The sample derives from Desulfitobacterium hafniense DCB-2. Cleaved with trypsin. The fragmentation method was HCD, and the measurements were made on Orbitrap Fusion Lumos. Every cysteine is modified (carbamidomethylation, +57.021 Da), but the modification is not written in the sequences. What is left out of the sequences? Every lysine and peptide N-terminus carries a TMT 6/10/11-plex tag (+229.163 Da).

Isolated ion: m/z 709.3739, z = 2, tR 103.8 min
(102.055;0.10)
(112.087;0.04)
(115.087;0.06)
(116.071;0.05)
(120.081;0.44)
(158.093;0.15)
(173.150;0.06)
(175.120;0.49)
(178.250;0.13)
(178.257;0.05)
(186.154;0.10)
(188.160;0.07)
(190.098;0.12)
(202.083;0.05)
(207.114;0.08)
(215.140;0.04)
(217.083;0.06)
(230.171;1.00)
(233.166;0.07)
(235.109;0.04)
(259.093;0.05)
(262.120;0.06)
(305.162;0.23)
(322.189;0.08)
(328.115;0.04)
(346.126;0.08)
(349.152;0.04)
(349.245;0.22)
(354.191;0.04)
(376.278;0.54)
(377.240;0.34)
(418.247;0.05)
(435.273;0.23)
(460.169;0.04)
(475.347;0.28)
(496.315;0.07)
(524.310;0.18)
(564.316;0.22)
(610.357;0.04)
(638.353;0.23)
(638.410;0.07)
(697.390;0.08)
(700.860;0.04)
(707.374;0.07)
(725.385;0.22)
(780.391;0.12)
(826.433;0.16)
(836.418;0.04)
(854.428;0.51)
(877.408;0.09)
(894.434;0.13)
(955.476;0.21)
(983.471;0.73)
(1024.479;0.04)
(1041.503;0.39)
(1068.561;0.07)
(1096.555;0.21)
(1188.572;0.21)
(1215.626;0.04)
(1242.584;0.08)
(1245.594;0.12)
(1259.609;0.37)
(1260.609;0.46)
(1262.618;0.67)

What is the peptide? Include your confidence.
* FFNSEELFR	secure, 99%

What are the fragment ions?
102.055 [immonium E] | 112.087 [immonium R-NH3] | 120.081 [immonium F] | 158.093 [y1-NH3] | 175.120 [y1] | 202.083 [NS internal] | 217.083 [SE internal] | 230.171 [whole tag] | 259.093 [EE internal] | 262.120 [FN internal] | 305.162 [y2-NH3] | 322.189 [y2] | 328.115 [SEE-H2O internal] | 346.126 [SEE internal] | 349.152 [FNS internal] | 349.245 [a1] | 377.240 [b1] | 418.247 [y3-NH3] | 435.273 [y3] | 460.169 [NSEE internal] | 496.315 [a2] | 524.310 [b2] | 564.316 [y4] | 610.357 [a3] | 638.353 [b3] | 697.390 [a4] | 700.860 [p-NH3++] | 707.374 [b4-H2O] | 725.385 [b4] | 780.391 [y6] | 826.433 [a5] | 836.418 [b5-H2O] | 854.428 [b5] | 877.408 [y7-NH3] | 894.434 [y7] | 955.476 [a6] | 983.471 [b6] | 1024.479 [y8-NH3] | 1041.503 [y8] | 1068.561 [a7] | 1096.555 [b7]

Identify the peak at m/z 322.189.
m/z 322.189 is identified as y2, representing the last 2 residues (FR), charge 1+.

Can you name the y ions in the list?
y1, y2, y3, y4, y6, y7 and y8.

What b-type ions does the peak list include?
b1, b2, b3, b4, b5, b6 and b7.